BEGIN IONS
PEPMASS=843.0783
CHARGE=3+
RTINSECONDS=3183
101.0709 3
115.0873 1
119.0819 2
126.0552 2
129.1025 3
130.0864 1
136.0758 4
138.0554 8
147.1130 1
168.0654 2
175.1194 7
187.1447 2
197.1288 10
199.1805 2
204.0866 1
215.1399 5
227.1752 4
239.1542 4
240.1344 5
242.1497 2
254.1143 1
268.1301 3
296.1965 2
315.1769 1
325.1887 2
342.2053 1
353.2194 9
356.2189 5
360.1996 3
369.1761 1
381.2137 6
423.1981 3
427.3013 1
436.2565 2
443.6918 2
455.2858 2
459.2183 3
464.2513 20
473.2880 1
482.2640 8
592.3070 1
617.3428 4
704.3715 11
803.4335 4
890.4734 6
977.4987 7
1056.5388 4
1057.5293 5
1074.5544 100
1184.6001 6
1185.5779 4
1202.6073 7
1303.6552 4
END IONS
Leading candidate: AGENTYIQSNNSGIANITTSGVMGK [0.60]
Matched peaks: 101.0709 a2; 129.1025 y1-H2O; 130.0864 y1-NH3; 136.0758 Imm-Y; 147.1130 y1

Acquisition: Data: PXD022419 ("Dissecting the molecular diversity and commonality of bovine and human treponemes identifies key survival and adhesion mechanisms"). Experimental condition: material: cell pellet. The protease used was trypsin. Acquired on Q Exactive.